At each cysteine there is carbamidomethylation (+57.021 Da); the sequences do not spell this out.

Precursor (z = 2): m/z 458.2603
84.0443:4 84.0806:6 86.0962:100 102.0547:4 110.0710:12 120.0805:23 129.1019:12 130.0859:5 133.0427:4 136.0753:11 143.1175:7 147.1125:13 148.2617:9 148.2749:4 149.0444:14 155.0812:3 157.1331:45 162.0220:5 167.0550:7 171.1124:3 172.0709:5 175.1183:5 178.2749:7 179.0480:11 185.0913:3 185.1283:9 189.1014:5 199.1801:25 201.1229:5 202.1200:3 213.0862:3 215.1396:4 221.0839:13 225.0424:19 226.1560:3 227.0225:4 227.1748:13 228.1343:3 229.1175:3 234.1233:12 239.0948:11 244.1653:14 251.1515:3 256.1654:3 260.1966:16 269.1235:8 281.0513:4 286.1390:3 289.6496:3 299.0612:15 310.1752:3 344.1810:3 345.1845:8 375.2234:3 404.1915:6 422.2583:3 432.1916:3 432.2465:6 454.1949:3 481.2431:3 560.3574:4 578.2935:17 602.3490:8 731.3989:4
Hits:
1. ALEGLGDLK (fairly high, 90%)
Formula: C40H70N10O14
Monoisotopic mass: 914.5073 Da
Share of listed intensity explained: 40%
Bonds covered: 6 of 8
Neutral mass: 914.506 Da
Specificity: one end was not made by the enzyme
Order taken from the database: A1-L2, G4-L5
Marked peaks: {"y1": 147.1125, "y2": 260.1966, "y3": 375.2234, "y4": 432.2465, "y6": 602.3490, "y7": 731.3989, "b2": 185.1283, "y1-H2O": 129.1019, "y1-NH3": 130.0859, "a2": 157.1331, "int GLG": 228.1343, "int LGD": 286.1390, "immonium E-H2O": 84.0443, "immonium K-NH3": 84.0806, "immonium L/I": 86.0962, "immonium E": 102.0547}

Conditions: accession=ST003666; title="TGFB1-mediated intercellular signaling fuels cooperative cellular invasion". organism=Homo sapiens. Sample details: material: conditioned medium; strain: leader subpopulation. Proteins were subjected to digestion with trypsin. Instrument: Thermo Orbitrap Fusion Lumos Tribrid (fragmentation by HCD).